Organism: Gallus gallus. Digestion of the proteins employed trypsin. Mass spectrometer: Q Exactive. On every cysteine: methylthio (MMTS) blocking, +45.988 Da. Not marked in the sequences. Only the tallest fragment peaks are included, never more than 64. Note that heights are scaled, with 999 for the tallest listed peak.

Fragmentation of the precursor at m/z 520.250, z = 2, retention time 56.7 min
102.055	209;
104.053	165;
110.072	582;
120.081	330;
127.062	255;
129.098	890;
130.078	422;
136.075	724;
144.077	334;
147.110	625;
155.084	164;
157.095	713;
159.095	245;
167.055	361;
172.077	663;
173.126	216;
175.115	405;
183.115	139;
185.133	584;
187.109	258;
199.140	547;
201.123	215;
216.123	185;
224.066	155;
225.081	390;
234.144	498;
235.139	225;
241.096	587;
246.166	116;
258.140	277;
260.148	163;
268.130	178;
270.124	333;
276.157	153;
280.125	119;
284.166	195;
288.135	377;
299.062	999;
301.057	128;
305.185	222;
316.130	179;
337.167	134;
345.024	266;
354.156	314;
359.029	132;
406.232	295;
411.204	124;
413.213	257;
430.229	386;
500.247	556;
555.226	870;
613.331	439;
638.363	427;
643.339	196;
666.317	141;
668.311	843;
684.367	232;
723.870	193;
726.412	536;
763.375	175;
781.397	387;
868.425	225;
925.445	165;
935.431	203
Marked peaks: 147.11: y1 +K; 234.14: y2 +S; 305.19: y3 +A; 406.23: y4 +T; 555.23: y5 +C; 668.31: y6 +I; 781.40: y7 +L; 868.43: y8 +S; 925.45: y9 +G; 763.38: y7-H2O; 241.10: b3-H2O; 144.08: a2
Candidates:
* NGSLICTASK | 99%
PTMs: only the fixed ones